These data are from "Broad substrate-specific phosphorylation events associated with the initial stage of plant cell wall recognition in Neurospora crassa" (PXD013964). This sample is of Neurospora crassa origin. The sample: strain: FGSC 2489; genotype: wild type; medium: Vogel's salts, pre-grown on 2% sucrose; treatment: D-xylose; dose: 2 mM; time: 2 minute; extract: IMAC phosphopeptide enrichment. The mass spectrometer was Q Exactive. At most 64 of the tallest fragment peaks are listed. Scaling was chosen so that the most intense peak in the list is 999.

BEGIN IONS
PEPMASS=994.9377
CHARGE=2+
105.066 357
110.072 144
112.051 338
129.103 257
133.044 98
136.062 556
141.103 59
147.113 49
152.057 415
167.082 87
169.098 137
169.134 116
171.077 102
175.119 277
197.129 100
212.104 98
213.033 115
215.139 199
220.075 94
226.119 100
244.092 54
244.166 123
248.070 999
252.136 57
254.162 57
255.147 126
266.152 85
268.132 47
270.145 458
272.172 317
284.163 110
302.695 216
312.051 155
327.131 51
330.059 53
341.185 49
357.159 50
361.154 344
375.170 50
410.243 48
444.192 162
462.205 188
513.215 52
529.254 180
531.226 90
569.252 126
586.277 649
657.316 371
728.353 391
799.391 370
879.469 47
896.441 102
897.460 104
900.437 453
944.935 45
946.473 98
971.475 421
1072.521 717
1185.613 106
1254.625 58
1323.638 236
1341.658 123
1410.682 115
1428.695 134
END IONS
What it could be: no reliable match